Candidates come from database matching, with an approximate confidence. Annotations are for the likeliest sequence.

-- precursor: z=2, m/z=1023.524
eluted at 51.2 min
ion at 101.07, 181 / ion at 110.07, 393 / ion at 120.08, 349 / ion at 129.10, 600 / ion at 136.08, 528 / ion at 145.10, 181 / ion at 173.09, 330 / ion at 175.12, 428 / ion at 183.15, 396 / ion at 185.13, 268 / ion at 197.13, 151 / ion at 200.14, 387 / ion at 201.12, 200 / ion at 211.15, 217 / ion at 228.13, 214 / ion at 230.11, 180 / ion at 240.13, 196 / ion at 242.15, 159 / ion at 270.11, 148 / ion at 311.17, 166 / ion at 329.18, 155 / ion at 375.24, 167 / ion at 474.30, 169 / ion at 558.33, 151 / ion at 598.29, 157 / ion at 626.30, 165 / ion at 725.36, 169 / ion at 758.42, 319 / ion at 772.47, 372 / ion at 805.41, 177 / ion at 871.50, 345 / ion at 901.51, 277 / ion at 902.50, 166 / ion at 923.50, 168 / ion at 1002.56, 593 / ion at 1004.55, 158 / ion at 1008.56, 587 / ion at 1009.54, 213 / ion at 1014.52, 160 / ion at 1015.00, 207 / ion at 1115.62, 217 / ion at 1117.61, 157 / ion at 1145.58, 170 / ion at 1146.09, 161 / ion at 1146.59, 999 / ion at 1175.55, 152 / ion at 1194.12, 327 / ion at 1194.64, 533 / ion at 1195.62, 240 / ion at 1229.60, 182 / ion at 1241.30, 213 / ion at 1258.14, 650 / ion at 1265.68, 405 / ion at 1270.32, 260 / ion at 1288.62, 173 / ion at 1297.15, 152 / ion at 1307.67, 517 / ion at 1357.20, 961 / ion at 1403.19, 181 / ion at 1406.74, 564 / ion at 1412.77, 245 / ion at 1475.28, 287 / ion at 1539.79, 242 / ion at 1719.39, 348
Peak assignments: 101.07 -> immonium Q, 110.07 -> immonium H, 120.08 -> immonium F, 136.08 -> immonium Y, 175.12 -> y1+, 558.33 -> y5+, 758.42 -> y7+, 871.50 -> y8+, 1008.56 -> y9+, 1014.52 -> p-H2O++, 1015.00 -> p-NH3++, 1175.55 -> b10+, 1194.64 -> y10+, 1265.68 -> y11+, 1288.62 -> b11+, 1412.77 -> y12+
Top candidate: YGGVEQFAWHLAEALAQR, fairly confident
Mods: none | Elemental formula: C94H136N26O26 | Cleavages seen: 8 of 17 | Protein: Glycosyl transferase, group 1 family protein (DVU_2635, Q728G8) | Residues: 16-33 | Protein's organism: Nitratidesulfovibrio vulgaris | Neutral mass: 2045.033 Da | Order not shown by the fragments: Y1-Q6, A12-E13, A14-Q17

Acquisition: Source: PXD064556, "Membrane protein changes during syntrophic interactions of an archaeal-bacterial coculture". Organisms in this study: Nitratidesulfovibrio vulgaris str. Hildenborough and Methanococcus maripaludis S2. Experimental condition: material: whole cells; medium: CCMA medium, anaerobic, 37 °C; time: stationary phase. The peptides come from proteins digested with trypsin. Measured on Orbitrap Exploris 480 (HCD).